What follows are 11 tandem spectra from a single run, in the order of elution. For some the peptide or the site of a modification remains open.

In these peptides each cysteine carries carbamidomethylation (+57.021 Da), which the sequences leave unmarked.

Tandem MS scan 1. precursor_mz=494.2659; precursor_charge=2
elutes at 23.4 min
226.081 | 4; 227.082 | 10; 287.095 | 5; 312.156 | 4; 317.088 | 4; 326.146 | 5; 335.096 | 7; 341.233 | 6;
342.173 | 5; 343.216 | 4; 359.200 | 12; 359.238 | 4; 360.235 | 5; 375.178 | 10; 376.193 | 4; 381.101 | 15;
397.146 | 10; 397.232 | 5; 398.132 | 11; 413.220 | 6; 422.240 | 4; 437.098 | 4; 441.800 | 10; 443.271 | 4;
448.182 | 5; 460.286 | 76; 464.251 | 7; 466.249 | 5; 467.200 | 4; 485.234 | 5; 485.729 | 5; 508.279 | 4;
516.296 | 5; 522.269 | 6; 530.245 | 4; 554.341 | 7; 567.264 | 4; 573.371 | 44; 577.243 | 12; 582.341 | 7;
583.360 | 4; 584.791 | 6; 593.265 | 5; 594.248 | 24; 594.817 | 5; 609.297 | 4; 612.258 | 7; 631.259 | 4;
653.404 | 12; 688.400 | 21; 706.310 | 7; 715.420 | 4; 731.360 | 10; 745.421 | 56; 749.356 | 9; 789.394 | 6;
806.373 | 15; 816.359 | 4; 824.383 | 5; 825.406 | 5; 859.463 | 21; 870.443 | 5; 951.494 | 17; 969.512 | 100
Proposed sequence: QNGDITALR (0.99)
Theoretical neutral mass: 986.5145 Da
Matched peaks:
226.081 | 4 = b2-NH3+; 227.082 | 10 = unknown; 287.095 | 5 = unknown; 312.156 | 4 = unknown; 317.088 | 4 = unknown; 326.146 | 5 = unknown; 335.096 | 7 = unknown; 341.233 | 6 = unknown;
342.173 | 5 = unknown; 343.216 | 4 = unknown; 359.200 | 12 = unknown; 359.238 | 4 = y3+; 360.235 | 5 = unknown; 375.178 | 10 = unknown; 376.193 | 4 = unknown; 381.101 | 15 = unknown;
397.146 | 10 = b4-H2O+; 397.232 | 5 = unknown; 398.132 | 11 = b4-NH3+; 413.220 | 6 = unknown; 422.240 | 4 = unknown; 437.098 | 4 = unknown; 441.800 | 10 = unknown; 443.271 | 4 = unknown;
448.182 | 5 = unknown; 460.286 | 76 = y4+; 464.251 | 7 = unknown; 466.249 | 5 = unknown; 467.200 | 4 = unknown; 485.234 | 5 = unknown; 485.729 | 5 = unknown; 508.279 | 4 = unknown;
516.296 | 5 = unknown; 522.269 | 6 = unknown; 530.245 | 4 = unknown; 554.341 | 7 = unknown; 567.264 | 4 = unknown; 573.371 | 44 = y5+; 577.243 | 12 = unknown; 582.341 | 7 = unknown;
583.360 | 4 = unknown; 584.791 | 6 = unknown; 593.265 | 5 = unknown; 594.248 | 24 = unknown; 594.817 | 5 = unknown; 609.297 | 4 = unknown; 612.258 | 7 = b6-NH3+; 631.259 | 4 = unknown;
653.404 | 12 = unknown; 688.400 | 21 = y6+; 706.310 | 7 = unknown; 715.420 | 4 = unknown; 731.360 | 10 = unknown; 745.421 | 56 = y7+; 749.356 | 9 = unknown; 789.394 | 6 = unknown;
806.373 | 15 = unknown; 816.359 | 4 = unknown; 824.383 | 5 = unknown; 825.406 | 5 = unknown; 859.463 | 21 = y8+; 870.443 | 5 = unknown; 951.494 | 17 = unknown; 969.512 | 100 = unknown

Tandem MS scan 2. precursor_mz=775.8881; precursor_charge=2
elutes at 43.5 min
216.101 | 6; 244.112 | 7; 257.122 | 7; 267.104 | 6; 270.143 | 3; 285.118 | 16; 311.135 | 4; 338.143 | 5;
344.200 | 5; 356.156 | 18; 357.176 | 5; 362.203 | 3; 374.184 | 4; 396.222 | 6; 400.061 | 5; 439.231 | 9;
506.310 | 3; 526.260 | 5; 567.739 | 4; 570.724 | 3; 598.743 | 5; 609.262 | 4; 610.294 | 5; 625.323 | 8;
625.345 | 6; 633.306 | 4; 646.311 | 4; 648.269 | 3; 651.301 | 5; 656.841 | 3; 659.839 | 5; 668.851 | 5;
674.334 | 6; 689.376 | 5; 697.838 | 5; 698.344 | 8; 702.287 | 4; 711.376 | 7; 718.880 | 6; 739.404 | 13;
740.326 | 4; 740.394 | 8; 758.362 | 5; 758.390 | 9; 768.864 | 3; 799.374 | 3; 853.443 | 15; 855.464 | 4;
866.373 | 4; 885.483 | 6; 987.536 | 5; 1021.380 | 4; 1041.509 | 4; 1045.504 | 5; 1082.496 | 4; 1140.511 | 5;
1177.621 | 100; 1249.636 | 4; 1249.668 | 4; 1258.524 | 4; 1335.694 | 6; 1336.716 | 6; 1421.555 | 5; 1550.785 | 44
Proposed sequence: NTSAPNLNLTYQSK (0.90)
Theoretical neutral mass: 1549.7736 Da
Matched peaks:
216.101 | 6 = b2+; 244.112 | 7 = unknown; 257.122 | 7 = unknown; 267.104 | 6 = unknown; 270.143 | 3 = unknown; 285.118 | 16 = b3-H2O+; 311.135 | 4 = unknown; 338.143 | 5 = unknown;
344.200 | 5 = unknown; 356.156 | 18 = b4-H2O+; 357.176 | 5 = TSAP internal; 362.203 | 3 = y3+; 374.184 | 4 = unknown; 396.222 | 6 = APNL internal; 400.061 | 5 = unknown; 439.231 | 9 = PNLN internal;
506.310 | 3 = unknown; 526.260 | 5 = unknown; 567.739 | 4 = unknown; 570.724 | 3 = unknown; 598.743 | 5 = unknown; 609.262 | 4 = unknown; 610.294 | 5 = unknown; 625.323 | 8 = unknown;
625.345 | 6 = unknown; 633.306 | 4 = unknown; 646.311 | 4 = unknown; 648.269 | 3 = unknown; 651.301 | 5 = unknown; 656.841 | 3 = unknown; 659.839 | 5 = y12-NH3++; 668.851 | 5 = unknown;
674.334 | 6 = unknown; 689.376 | 5 = unknown; 697.838 | 5 = unknown; 698.344 | 8 = b7+; 702.287 | 4 = unknown; 711.376 | 7 = unknown; 718.880 | 6 = y13++; 739.404 | 13 = y6+;
740.326 | 4 = unknown; 740.394 | 8 = unknown; 758.362 | 5 = unknown; 758.390 | 9 = unknown; 768.864 | 3 = unknown; 799.374 | 3 = unknown; 853.443 | 15 = y7+; 855.464 | 4 = unknown;
866.373 | 4 = unknown; 885.483 | 6 = unknown; 987.536 | 5 = unknown; 1021.380 | 4 = unknown; 1041.509 | 4 = unknown; 1045.504 | 5 = unknown; 1082.496 | 4 = unknown; 1140.511 | 5 = unknown;
1177.621 | 100 = y10+; 1249.636 | 4 = unknown; 1249.668 | 4 = unknown; 1258.524 | 4 = unknown; 1335.694 | 6 = y12+; 1336.716 | 6 = unknown; 1421.555 | 5 = unknown; 1550.785 | 44 = p+

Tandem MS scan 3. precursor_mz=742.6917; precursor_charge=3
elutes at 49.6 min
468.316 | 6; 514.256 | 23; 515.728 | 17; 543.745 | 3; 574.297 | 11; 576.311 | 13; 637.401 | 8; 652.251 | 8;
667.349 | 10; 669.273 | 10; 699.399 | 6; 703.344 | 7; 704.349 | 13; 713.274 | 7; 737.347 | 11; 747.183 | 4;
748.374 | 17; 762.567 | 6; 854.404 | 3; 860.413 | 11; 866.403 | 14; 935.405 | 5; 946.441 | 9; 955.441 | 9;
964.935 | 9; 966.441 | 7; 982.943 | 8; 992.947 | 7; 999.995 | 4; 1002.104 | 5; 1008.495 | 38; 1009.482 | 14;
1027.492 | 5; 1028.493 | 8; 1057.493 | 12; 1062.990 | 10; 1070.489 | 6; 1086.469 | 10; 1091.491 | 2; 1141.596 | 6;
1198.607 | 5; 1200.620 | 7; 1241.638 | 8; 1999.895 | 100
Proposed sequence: ILAEENDKNLGYYENDGLR (0.90)
Theoretical neutral mass: 2225.0600 Da
Matched peaks:
468.316 | 6 = unknown; 514.256 | 23 = b9++; 515.728 | 17 = unknown; 543.745 | 3 = y9++; 574.297 | 11 = y5+; 576.311 | 13 = unknown; 637.401 | 8 = unknown; 652.251 | 8 = unknown;
667.349 | 10 = unknown; 669.273 | 10 = unknown; 699.399 | 6 = unknown; 703.344 | 7 = y6+; 704.349 | 13 = unknown; 713.274 | 7 = unknown; 737.347 | 11 = unknown; 747.183 | 4 = unknown;
748.374 | 17 = unknown; 762.567 | 6 = unknown; 854.404 | 3 = unknown; 860.413 | 11 = unknown; 866.403 | 14 = y7+; 935.405 | 5 = unknown; 946.441 | 9 = unknown; 955.441 | 9 = unknown;
964.935 | 9 = y16++; 966.441 | 7 = unknown; 982.943 | 8 = unknown; 992.947 | 7 = unknown; 999.995 | 4 = unknown; 1002.104 | 5 = unknown; 1008.495 | 38 = unknown; 1009.482 | 14 = b9-H2O+;
1027.492 | 5 = b9+; 1028.493 | 8 = unknown; 1057.493 | 12 = unknown; 1062.990 | 10 = unknown; 1070.489 | 6 = unknown; 1086.469 | 10 = y9+; 1091.491 | 2 = unknown; 1141.596 | 6 = unknown;
1198.607 | 5 = unknown; 1200.620 | 7 = unknown; 1241.638 | 8 = unknown; 1999.895 | 100 = y17+

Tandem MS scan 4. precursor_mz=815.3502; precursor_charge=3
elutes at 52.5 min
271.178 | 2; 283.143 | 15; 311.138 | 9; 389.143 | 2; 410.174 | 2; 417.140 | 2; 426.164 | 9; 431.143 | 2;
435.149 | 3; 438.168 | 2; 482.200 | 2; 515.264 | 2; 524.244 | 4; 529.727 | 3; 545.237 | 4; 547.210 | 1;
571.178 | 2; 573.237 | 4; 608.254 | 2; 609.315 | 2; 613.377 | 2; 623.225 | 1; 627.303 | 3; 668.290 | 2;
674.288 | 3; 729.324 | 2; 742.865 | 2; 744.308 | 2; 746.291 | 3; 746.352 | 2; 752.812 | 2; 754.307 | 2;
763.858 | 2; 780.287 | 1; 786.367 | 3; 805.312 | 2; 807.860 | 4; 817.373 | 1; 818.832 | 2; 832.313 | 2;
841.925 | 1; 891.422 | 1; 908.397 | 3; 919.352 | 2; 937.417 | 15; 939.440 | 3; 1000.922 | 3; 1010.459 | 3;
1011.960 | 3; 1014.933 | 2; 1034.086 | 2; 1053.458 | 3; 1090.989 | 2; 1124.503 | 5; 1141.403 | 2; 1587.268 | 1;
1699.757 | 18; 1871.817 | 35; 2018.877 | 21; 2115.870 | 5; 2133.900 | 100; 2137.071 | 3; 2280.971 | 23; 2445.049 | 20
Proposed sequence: YFDFGDSESGSKADQAMYNSPK (0.90)
Theoretical neutral mass: 2443.0274 Da
Matched peaks:
271.178 | 2 = unknown; 283.143 | 15 = a2+; 311.138 | 9 = b2+; 389.143 | 2 = unknown; 410.174 | 2 = FDF internal; 417.140 | 2 = unknown; 426.164 | 9 = b3+; 431.143 | 2 = unknown;
435.149 | 3 = DFGD internal; 438.168 | 2 = unknown; 482.200 | 2 = unknown; 515.264 | 2 = unknown; 524.244 | 4 = unknown; 529.727 | 3 = unknown; 545.237 | 4 = a4+; 547.210 | 1 = unknown;
571.178 | 2 = unknown; 573.237 | 4 = b4+; 608.254 | 2 = unknown; 609.315 | 2 = unknown; 613.377 | 2 = unknown; 623.225 | 1 = unknown; 627.303 | 3 = unknown; 668.290 | 2 = unknown;
674.288 | 3 = unknown; 729.324 | 2 = unknown; 742.865 | 2 = unknown; 744.308 | 2 = unknown; 746.291 | 3 = unknown; 746.352 | 2 = unknown; 752.812 | 2 = unknown; 754.307 | 2 = unknown;
763.858 | 2 = unknown; 780.287 | 1 = unknown; 786.367 | 3 = unknown; 805.312 | 2 = unknown; 807.860 | 4 = unknown; 817.373 | 1 = unknown; 818.832 | 2 = unknown; 832.313 | 2 = b7+;
841.925 | 1 = unknown; 891.422 | 1 = unknown; 908.397 | 3 = unknown; 919.352 | 2 = unknown; 937.417 | 15 = unknown; 939.440 | 3 = unknown; 1000.922 | 3 = unknown; 1010.459 | 3 = unknown;
1011.960 | 3 = unknown; 1014.933 | 2 = unknown; 1034.086 | 2 = unknown; 1053.458 | 3 = y9+; 1090.989 | 2 = unknown; 1124.503 | 5 = y10+; 1141.403 | 2 = unknown; 1587.268 | 1 = unknown;
1699.757 | 18 = y16+; 1871.817 | 35 = y18+; 2018.877 | 21 = y19+; 2115.870 | 5 = y20-H2O+; 2133.900 | 100 = y20+; 2137.071 | 3 = unknown; 2280.971 | 23 = y21+; 2445.049 | 20 = unknown

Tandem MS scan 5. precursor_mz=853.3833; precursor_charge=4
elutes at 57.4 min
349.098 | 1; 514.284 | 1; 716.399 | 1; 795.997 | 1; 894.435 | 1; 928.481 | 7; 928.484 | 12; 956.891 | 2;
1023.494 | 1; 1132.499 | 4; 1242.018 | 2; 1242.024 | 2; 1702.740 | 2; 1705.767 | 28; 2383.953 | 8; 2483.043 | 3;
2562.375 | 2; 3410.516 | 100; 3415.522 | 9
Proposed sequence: MGCFAYSHEENTHAYLLEDDVPDDVKQAR (0.60)
Matched peaks:
349.098 | 1 = b3+; 514.284 | 1 = y9++; 716.399 | 1 = y6+; 795.997 | 1 = unknown; 894.435 | 1 = y23+++; 928.481 | 7 = unknown; 928.484 | 12 = y8+; 956.891 | 2 = unknown;
1023.494 | 1 = unknown; 1132.499 | 4 = unknown; 1242.018 | 2 = b21++; 1242.024 | 2 = unknown; 1702.740 | 2 = unknown; 1705.767 | 28 = unknown; 2383.953 | 8 = b20+; 2483.043 | 3 = b21+;
2562.375 | 2 = unknown; 3410.516 | 100 = p+; 3415.522 | 9 = unknown

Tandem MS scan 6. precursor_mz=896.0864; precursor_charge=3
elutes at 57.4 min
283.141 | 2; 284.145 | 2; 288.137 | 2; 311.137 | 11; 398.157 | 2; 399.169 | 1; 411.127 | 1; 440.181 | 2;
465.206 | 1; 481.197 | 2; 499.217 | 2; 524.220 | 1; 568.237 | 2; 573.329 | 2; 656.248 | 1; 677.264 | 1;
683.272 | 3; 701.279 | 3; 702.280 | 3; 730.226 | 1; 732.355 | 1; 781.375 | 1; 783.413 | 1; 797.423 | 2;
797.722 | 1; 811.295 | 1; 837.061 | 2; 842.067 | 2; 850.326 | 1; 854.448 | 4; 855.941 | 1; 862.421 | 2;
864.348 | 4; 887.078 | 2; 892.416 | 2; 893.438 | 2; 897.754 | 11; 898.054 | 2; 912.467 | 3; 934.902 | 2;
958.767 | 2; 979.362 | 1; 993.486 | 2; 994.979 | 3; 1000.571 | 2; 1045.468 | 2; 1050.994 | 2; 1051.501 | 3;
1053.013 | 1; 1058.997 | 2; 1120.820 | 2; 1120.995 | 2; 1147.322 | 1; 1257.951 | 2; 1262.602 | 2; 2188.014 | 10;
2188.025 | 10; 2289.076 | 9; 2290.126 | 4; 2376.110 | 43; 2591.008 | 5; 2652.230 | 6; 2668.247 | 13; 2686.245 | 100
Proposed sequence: YFSTSDYDGGYSAQGLRPGGPYTVK (0.90)
Theoretical neutral mass: 2685.2347 Da
Matched peaks:
283.141 | 2 = a2+; 284.145 | 2 = unknown; 288.137 | 2 = unknown; 311.137 | 11 = b2+; 398.157 | 2 = unknown; 399.169 | 1 = unknown; 411.127 | 1 = unknown; 440.181 | 2 = unknown;
465.206 | 1 = unknown; 481.197 | 2 = unknown; 499.217 | 2 = b4+; 524.220 | 1 = unknown; 568.237 | 2 = b5-H2O+; 573.329 | 2 = unknown; 656.248 | 1 = unknown; 677.264 | 1 = unknown;
683.272 | 3 = b6-H2O+; 701.279 | 3 = b6+; 702.280 | 3 = unknown; 730.226 | 1 = unknown; 732.355 | 1 = unknown; 781.375 | 1 = unknown; 783.413 | 1 = unknown; 797.423 | 2 = y15++;
797.722 | 1 = unknown; 811.295 | 1 = unknown; 837.061 | 2 = unknown; 842.067 | 2 = unknown; 850.326 | 1 = unknown; 854.448 | 4 = y17++; 855.941 | 1 = unknown; 862.421 | 2 = unknown;
864.348 | 4 = b7+; 887.078 | 2 = unknown; 892.416 | 2 = unknown; 893.438 | 2 = unknown; 897.754 | 11 = unknown; 898.054 | 2 = unknown; 912.467 | 3 = unknown; 934.902 | 2 = b17++;
958.767 | 2 = unknown; 979.362 | 1 = b8+; 993.486 | 2 = y19++; 994.979 | 3 = unknown; 1000.571 | 2 = unknown; 1045.468 | 2 = unknown; 1050.994 | 2 = y20++; 1051.501 | 3 = y20++ isotope;
1053.013 | 1 = unknown; 1058.997 | 2 = unknown; 1120.820 | 2 = unknown; 1120.995 | 2 = unknown; 1147.322 | 1 = unknown; 1257.951 | 2 = unknown; 1262.602 | 2 = unknown; 2188.014 | 10 = unknown;
2188.025 | 10 = y21+; 2289.076 | 9 = y22+; 2290.126 | 4 = unknown; 2376.110 | 43 = y23+; 2591.008 | 5 = unknown; 2652.230 | 6 = unknown; 2668.247 | 13 = unknown; 2686.245 | 100 = p+

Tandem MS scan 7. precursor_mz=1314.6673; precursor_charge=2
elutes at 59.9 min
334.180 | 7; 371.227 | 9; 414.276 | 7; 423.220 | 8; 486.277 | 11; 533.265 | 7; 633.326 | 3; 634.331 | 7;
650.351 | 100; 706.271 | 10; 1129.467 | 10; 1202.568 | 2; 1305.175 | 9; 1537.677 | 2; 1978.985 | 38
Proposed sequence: SSKYIAWPLQGWQATFGGGDHPPK (0.60)
Matched peaks:
334.180 | 7 = unknown; 371.227 | 9 = unknown; 414.276 | 7 = unknown; 423.220 | 8 = unknown; 486.277 | 11 = unknown; 533.265 | 7 = unknown; 633.326 | 3 = b6-NH3+; 634.331 | 7 = unknown;
650.351 | 100 = b6+; 706.271 | 10 = unknown; 1129.467 | 10 = unknown; 1202.568 | 2 = unknown; 1305.175 | 9 = unknown; 1537.677 | 2 = unknown; 1978.985 | 38 = b18+

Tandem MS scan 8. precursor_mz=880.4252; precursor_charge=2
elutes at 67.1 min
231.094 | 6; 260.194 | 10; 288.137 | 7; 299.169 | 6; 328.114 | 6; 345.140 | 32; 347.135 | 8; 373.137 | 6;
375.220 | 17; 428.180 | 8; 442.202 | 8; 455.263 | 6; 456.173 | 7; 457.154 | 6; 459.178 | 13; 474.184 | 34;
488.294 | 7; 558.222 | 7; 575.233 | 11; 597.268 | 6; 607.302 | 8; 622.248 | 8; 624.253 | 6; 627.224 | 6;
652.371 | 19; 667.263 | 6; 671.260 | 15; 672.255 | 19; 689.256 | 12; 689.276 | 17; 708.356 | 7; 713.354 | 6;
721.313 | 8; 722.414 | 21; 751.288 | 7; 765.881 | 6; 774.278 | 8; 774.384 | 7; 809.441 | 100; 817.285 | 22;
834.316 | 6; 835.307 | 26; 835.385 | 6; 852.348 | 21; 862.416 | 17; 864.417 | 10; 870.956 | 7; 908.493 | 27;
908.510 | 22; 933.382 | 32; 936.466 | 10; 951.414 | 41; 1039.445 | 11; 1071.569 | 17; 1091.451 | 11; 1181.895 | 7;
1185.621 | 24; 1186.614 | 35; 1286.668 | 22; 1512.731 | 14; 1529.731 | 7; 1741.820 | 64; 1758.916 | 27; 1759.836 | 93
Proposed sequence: TENETNYVSAYIDLK (0.99)
Theoretical neutral mass: 1758.8312 Da
Matched peaks:
231.094 | 6 = b2+; 260.194 | 10 = y2+; 288.137 | 7 = unknown; 299.169 | 6 = unknown; 328.114 | 6 = b3-NH3+; 345.140 | 32 = b3+; 347.135 | 8 = unknown; 373.137 | 6 = ENE internal;
375.220 | 17 = y3+; 428.180 | 8 = unknown; 442.202 | 8 = unknown; 455.263 | 6 = unknown; 456.173 | 7 = b4-H2O+; 457.154 | 6 = b4-NH3+; 459.178 | 13 = unknown; 474.184 | 34 = b4+;
488.294 | 7 = unknown; 558.222 | 7 = unknown; 575.233 | 11 = b5+; 597.268 | 6 = unknown; 607.302 | 8 = unknown; 622.248 | 8 = unknown; 624.253 | 6 = unknown; 627.224 | 6 = unknown;
652.371 | 19 = unknown; 667.263 | 6 = unknown; 671.260 | 15 = b6-H2O+; 672.255 | 19 = b6-NH3+; 689.256 | 12 = unknown; 689.276 | 17 = b6+; 708.356 | 7 = y12++; 713.354 | 6 = unknown;
721.313 | 8 = unknown; 722.414 | 21 = y6+; 751.288 | 7 = unknown; 765.881 | 6 = unknown; 774.278 | 8 = unknown; 774.384 | 7 = unknown; 809.441 | 100 = y7+; 817.285 | 22 = unknown;
834.316 | 6 = b7-H2O+; 835.307 | 26 = b7-NH3+; 835.385 | 6 = unknown; 852.348 | 21 = b7+; 862.416 | 17 = unknown; 864.417 | 10 = unknown; 870.956 | 7 = unknown; 908.493 | 27 = unknown;
908.510 | 22 = y8+; 933.382 | 32 = b8-H2O+; 936.466 | 10 = unknown; 951.414 | 41 = b8+; 1039.445 | 11 = unknown; 1071.569 | 17 = y9+; 1091.451 | 11 = b10-H2O+; 1181.895 | 7 = unknown;
1185.621 | 24 = y10+; 1186.614 | 35 = y10+ isotope; 1286.668 | 22 = y11+; 1512.731 | 14 = y13-NH3+; 1529.731 | 7 = y13+; 1741.820 | 64 = unknown; 1758.916 | 27 = unknown; 1759.836 | 93 = p+

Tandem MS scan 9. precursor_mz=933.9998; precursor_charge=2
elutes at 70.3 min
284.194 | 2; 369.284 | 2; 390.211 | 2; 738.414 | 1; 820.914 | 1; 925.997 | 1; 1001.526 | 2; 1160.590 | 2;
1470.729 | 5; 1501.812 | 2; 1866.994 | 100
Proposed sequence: LLGLPEDKYSLTFQSR (0.90)
Theoretical neutral mass: 1865.9887 Da
Matched peaks:
284.194 | 2 = b3+; 369.284 | 2 = unknown; 390.211 | 2 = y3+; 738.414 | 1 = b7+; 820.914 | 1 = y14++; 925.997 | 1 = unknown; 1001.526 | 2 = unknown; 1160.590 | 2 = unknown;
1470.729 | 5 = y12+; 1501.812 | 2 = unknown; 1866.994 | 100 = p+

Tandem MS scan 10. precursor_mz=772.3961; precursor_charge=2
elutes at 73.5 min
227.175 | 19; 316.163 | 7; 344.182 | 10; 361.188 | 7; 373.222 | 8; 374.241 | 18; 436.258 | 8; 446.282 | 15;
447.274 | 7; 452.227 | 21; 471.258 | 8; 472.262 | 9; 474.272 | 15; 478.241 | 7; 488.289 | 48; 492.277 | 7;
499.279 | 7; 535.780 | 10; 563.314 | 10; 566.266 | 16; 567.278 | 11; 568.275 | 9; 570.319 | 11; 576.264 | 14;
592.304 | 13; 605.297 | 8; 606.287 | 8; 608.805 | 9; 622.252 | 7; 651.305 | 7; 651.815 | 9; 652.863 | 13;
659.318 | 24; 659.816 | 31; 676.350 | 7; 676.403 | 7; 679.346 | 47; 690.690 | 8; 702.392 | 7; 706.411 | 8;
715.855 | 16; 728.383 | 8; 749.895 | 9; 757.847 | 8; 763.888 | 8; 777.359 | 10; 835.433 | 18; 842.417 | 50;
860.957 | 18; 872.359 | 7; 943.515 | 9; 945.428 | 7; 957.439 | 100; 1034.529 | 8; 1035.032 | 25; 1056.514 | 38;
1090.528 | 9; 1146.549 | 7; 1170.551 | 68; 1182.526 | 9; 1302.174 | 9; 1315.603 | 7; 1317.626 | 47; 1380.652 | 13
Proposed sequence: IIFNVDYLNYNR (0.99)
Theoretical neutral mass: 1542.7831 Da
Matched peaks:
227.175 | 19 = b2+; 316.163 | 7 = unknown; 344.182 | 10 = unknown; 361.188 | 7 = FNV internal; 373.222 | 8 = unknown; 374.241 | 18 = b3+; 436.258 | 8 = unknown; 446.282 | 15 = unknown;
447.274 | 7 = unknown; 452.227 | 21 = y3+; 471.258 | 8 = b4-NH3+; 472.262 | 9 = unknown; 474.272 | 15 = IFNV internal; 478.241 | 7 = unknown; 488.289 | 48 = b4+; 492.277 | 7 = unknown;
499.279 | 7 = unknown; 535.780 | 10 = unknown; 563.314 | 10 = unknown; 566.266 | 16 = y4+; 567.278 | 11 = unknown; 568.275 | 9 = unknown; 570.319 | 11 = b5-NH3+; 576.264 | 14 = unknown;
592.304 | 13 = unknown; 605.297 | 8 = unknown; 606.287 | 8 = unknown; 608.805 | 9 = unknown; 622.252 | 7 = unknown; 651.305 | 7 = unknown; 651.815 | 9 = unknown; 652.863 | 13 = unknown;
659.318 | 24 = y10++; 659.816 | 31 = y10++ isotope; 676.350 | 7 = unknown; 676.403 | 7 = unknown; 679.346 | 47 = y5+; 690.690 | 8 = unknown; 702.392 | 7 = b6+; 706.411 | 8 = unknown;
715.855 | 16 = y11++; 728.383 | 8 = unknown; 749.895 | 9 = unknown; 757.847 | 8 = unknown; 763.888 | 8 = p-NH3++; 777.359 | 10 = unknown; 835.433 | 18 = unknown; 842.417 | 50 = y6+;
860.957 | 18 = unknown; 872.359 | 7 = unknown; 943.515 | 9 = unknown; 945.428 | 7 = unknown; 957.439 | 100 = y7+; 1034.529 | 8 = unknown; 1035.032 | 25 = unknown; 1056.514 | 38 = y8+;
1090.528 | 9 = unknown; 1146.549 | 7 = unknown; 1170.551 | 68 = y9+; 1182.526 | 9 = unknown; 1302.174 | 9 = unknown; 1315.603 | 7 = unknown; 1317.626 | 47 = y10+; 1380.652 | 13 = unknown

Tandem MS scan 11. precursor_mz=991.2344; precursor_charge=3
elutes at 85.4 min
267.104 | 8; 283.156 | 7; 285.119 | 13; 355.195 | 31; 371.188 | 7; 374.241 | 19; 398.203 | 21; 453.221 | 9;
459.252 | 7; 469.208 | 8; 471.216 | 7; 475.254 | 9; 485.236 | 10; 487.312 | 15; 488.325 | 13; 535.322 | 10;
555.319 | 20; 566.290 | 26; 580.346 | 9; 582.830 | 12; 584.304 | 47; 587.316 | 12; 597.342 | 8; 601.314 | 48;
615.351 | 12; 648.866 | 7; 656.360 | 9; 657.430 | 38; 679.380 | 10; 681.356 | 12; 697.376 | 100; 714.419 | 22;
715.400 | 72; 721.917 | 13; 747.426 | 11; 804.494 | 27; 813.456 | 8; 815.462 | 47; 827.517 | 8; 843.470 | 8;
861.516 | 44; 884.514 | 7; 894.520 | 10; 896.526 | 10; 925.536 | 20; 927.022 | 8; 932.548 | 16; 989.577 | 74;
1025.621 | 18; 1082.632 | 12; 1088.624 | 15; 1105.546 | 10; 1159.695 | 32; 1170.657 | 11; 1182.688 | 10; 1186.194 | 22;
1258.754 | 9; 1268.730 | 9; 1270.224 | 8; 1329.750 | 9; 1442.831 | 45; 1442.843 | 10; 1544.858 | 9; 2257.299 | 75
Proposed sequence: NTSLSVLPIVGTFVTPSVAVGAGFGLINIK (0.90)
Theoretical neutral mass: 2970.6794 Da
Matched peaks:
267.104 | 8 = unknown; 283.156 | 7 = unknown; 285.119 | 13 = b3-H2O+; 355.195 | 31 = PSVA internal; 371.188 | 7 = unknown; 374.241 | 19 = y3+; 398.203 | 21 = b4-H2O+; 453.221 | 9 = unknown;
459.252 | 7 = unknown; 469.208 | 8 = unknown; 471.216 | 7 = unknown; 475.254 | 9 = unknown; 485.236 | 10 = b5-H2O+; 487.312 | 15 = unknown; 488.325 | 13 = unknown; 535.322 | 10 = unknown;
555.319 | 20 = unknown; 566.290 | 26 = unknown; 580.346 | 9 = y12++; 582.830 | 12 = unknown; 584.304 | 47 = b6-H2O+; 587.316 | 12 = unknown; 597.342 | 8 = unknown; 601.314 | 48 = unknown;
615.351 | 12 = PIVGTF internal; 648.866 | 7 = unknown; 656.360 | 9 = unknown; 657.430 | 38 = y6+; 679.380 | 10 = unknown; 681.356 | 12 = unknown; 697.376 | 100 = b7-H2O+; 714.419 | 22 = unknown;
715.400 | 72 = b7+; 721.917 | 13 = y15++; 747.426 | 11 = unknown; 804.494 | 27 = y7+; 813.456 | 8 = y17-NH3++; 815.462 | 47 = unknown; 827.517 | 8 = unknown; 843.470 | 8 = unknown;
861.516 | 44 = y8+; 884.514 | 7 = unknown; 894.520 | 10 = unknown; 896.526 | 10 = unknown; 925.536 | 20 = b9+; 927.022 | 8 = unknown; 932.548 | 16 = y9+; 989.577 | 74 = y10+;
1025.621 | 18 = unknown; 1082.632 | 12 = unknown; 1088.624 | 15 = unknown; 1105.546 | 10 = unknown; 1159.695 | 32 = y12+; 1170.657 | 11 = unknown; 1182.688 | 10 = b12+; 1186.194 | 22 = unknown;
1258.754 | 9 = y13+; 1268.730 | 9 = unknown; 1270.224 | 8 = y26-NH3++; 1329.750 | 9 = b13+; 1442.831 | 45 = y15+; 1442.843 | 10 = unknown; 1544.858 | 9 = unknown; 2257.299 | 75 = y23+

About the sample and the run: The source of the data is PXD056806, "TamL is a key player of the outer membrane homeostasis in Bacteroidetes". The material is from Flavobacterium johnsoniae. Proteolytic enzyme: trypsin. The spectra were recorded on timsTOF Pro.